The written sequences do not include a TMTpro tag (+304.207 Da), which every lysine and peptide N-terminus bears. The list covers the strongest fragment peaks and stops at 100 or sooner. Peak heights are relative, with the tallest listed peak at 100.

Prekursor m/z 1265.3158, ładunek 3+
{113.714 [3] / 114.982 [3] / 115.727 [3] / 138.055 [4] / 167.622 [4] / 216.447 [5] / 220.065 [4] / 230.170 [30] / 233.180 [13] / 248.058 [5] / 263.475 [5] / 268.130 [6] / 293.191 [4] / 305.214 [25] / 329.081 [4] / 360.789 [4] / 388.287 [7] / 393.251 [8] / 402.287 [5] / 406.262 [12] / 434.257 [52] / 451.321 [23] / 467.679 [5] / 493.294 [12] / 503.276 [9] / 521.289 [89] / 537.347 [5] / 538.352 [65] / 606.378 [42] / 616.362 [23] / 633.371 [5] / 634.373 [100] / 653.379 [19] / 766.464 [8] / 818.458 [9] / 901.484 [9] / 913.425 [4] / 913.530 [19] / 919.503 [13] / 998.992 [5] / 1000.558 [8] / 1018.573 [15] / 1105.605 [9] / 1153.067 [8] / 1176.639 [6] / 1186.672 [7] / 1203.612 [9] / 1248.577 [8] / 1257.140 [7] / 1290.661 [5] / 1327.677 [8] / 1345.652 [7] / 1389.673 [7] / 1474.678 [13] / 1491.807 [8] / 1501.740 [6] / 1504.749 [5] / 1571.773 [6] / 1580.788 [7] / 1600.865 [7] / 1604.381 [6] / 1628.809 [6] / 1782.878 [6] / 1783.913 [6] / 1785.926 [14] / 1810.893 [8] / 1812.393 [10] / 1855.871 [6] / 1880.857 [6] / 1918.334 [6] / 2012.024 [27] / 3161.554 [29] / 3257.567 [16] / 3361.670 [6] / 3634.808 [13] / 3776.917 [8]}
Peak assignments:
305.214 → cleaved tag
406.262 → a(1)
434.257 → b(1)
451.321 → y(1)
493.294 → a(2)
503.276 → b(2)-H2O
521.289 → b(2)
538.352 → y(2)
606.378 → a(3)
616.362 → b(3)-H2O
634.373 → b(3)
653.379 → y(3)
766.464 → y(4)
818.458 → b(5)
913.530 → y(5)
919.503 → b(6)
1000.558 → b(7)-H2O
1018.573 → b(7)
1105.605 → b(8)
1176.639 → b(9)
1186.672 → y(8)
1571.773 → y(26)-H2O++
1580.788 → y(26)++
1628.809 → b(27)++
1785.926 → y(13)
2012.024 → y(15)
Match: ESLPSTVSANSLYEPEGERQESSVFLDSK
Assignment confidence: confident
Mods: only the fixed ones | Elemental formula: C152[13C]14H263N37[15N]4O59 | Precursor error: +1.7 ppm | Share of listed intensity explained: 62% | Backbone bonds with an ion: 16 of 28 | Species: Mus musculus | Order not shown by the fragments: P4-S5, N10-E14, P15-E16, G17-E21, S22-V24

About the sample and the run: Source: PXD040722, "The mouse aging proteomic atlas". The sample originates from Mus musculus. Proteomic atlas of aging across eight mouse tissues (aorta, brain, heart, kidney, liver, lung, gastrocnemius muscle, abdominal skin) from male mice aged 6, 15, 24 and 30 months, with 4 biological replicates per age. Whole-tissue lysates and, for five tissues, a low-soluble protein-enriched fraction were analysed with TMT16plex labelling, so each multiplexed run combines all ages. Experimental condition: strain: C57BL/6J; genotype: wild type; mixed in run: ages 6, 15, 24 and 30 months. Digestion was done with trypsin. Acquisition instrument: Orbitrap Fusion Lumos.